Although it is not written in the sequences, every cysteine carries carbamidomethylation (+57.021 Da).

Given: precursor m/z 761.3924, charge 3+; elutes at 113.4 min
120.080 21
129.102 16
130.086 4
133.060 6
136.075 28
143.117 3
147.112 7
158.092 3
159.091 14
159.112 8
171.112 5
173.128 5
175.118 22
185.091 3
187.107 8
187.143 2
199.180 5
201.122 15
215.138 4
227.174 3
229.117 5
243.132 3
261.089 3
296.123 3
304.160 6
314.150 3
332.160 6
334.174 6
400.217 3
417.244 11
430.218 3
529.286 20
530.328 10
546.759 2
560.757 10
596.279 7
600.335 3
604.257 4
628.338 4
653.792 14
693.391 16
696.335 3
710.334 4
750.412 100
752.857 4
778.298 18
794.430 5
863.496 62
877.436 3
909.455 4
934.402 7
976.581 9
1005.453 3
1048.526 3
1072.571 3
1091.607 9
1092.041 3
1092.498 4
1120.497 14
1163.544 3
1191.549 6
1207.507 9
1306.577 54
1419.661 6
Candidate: VSWRPPADD(-18.01)GGADILGYILER, moderate
Neutral mass: 2281.155 Da
Peaks accounted for:
175.118  y1 +R
304.160  y2 +E
417.244  y3 +L
530.328  y4 +I
693.391  y5 +Y
750.412  y6 +G
863.496  y7 +L
976.581  y8 +I
1091.607  y9 +D
877.436  y17(2+)
1048.526  y19(2+) +WR
1092.041  y20(2+) +S
187.107  b2 +VS
529.286  b4 +WR
794.430  b7 +PPA
909.455  b8 +D
560.757  b11(2+) +D(-18.01)GG
1191.549  b12 +A
596.279  b12(2+)
1306.577  b13 +D
653.792  b13(2+)
1419.661  b14 +I
710.334  b14(2+)
158.092  y1-NH3
400.217  y3-NH3
159.112  a2
143.117  internal LG-CO
171.112  internal LG
199.180  internal IL-CO
201.122  internal DI-CO
215.138  internal LE-CO
227.174  internal IL
229.117  internal DI
243.132  internal LE
334.174  internal LGY
430.218  internal SWR
136.075  Y immonium
159.091  W immonium

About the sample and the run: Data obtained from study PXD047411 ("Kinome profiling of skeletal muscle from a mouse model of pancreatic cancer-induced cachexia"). The sample originates from Mus musculus. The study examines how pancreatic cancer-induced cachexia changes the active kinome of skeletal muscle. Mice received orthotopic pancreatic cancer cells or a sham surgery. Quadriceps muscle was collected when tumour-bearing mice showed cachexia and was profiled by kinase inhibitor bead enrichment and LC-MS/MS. The sample: strain: C57BL/6J; material: quadriceps muscle; extract: multiplexed kinase inhibitor bead enrichment. enzyme=trypsin. Instrument and fragmentation method: Q Exactive HF, HCD.